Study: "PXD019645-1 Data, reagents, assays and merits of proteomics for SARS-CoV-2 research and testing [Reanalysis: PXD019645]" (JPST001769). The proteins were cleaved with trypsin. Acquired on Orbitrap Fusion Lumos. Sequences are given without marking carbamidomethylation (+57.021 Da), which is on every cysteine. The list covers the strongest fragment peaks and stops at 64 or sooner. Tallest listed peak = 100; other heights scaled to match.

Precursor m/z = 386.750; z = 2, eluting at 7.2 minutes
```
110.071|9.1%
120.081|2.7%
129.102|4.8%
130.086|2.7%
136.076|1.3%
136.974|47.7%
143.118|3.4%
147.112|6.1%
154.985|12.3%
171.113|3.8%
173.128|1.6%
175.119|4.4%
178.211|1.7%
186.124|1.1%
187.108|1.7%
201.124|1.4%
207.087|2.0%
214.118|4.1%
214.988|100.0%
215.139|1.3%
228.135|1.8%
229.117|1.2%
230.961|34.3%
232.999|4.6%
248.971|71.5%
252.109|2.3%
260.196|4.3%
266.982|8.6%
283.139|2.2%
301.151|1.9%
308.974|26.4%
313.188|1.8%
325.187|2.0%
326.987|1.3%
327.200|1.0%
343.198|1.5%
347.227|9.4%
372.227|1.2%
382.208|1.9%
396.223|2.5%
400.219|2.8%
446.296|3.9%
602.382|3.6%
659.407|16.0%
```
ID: LGGVVSIK
Probability correct: 0.90
Modified residues: none
Calculated mass: 771.4854 Da
Matched intensity: 15%
Bond coverage: 7 of 7
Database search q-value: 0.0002
Assignments:
- y7, 659.41
- y3, 347.23
- y1, 147.11
- y1-H2O, 129.10
- y2, 260.20
- y4, 446.30
- b2, 171.11
- y6, 602.38
- a2, 143.12
- y1-NH3, 130.09
- b3, 228.14
- y4-NH3++, 215.14
- b4, 327.20